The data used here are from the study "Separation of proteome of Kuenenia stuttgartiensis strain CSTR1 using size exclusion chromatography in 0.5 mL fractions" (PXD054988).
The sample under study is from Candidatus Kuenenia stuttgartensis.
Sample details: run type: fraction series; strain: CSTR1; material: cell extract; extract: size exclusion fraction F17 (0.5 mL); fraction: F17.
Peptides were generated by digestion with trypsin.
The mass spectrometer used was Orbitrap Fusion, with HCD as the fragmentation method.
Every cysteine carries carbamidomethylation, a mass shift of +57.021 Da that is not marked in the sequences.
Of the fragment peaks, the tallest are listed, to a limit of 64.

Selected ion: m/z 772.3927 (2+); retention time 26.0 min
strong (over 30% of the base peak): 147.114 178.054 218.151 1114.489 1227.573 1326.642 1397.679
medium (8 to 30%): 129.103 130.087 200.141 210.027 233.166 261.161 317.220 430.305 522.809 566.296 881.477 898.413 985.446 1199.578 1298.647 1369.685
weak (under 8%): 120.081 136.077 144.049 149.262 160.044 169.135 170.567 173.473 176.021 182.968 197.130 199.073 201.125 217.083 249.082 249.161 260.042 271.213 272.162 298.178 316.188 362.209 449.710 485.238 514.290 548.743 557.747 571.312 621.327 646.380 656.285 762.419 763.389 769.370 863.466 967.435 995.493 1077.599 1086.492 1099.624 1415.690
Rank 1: [Gln->pyro-Glu]-QLCDRLESEIVAK
Estimated probability: 0.99
Alternatives: -
PTMs: cyclisation to pyroglutamate on the N-terminus; Monoisotopic mass: 1542.7712 Da; Bonds covered: 9 of 12; Taxon: Kuenenia stuttgartiensis; Measured neutral mass: 1542.771 Da; Residues whose order the peaks leave open: Q1-D4
Peak identities: 129.103 -> y_1-H2O | 130.087 -> y_1-NH3 | 147.114 -> y_1 | 197.130 -> a_2 | 199.073 -> int ES-H2O | 200.141 -> y_2-H2O | 201.125 -> y_2-NH3 | 217.083 -> int ES | 218.151 -> y_2 | 317.220 -> y_3 | 430.305 -> y_4 | 449.710 -> b_7^2 | 514.290 -> y_9-NH3^2 | 522.809 -> y_9^2 | 548.743 -> b_9-H2O^2 | 557.747 -> b_9^2 | 571.312 -> y_10-H2O^2 | 646.380 -> y_6 | 656.285 -> b_5 | 763.389 -> prec-H2O^2 | 769.370 -> b_6 | 898.413 -> b_7 | 967.435 -> b_8-H2O | 985.446 -> b_8 | 1086.492 -> a_9 | 1114.489 -> b_9 | 1199.578 -> a_10 | 1227.573 -> b_10 | 1298.647 -> a_11 | 1326.642 -> b_11 | 1369.685 -> a_12 | 1397.679 -> b_12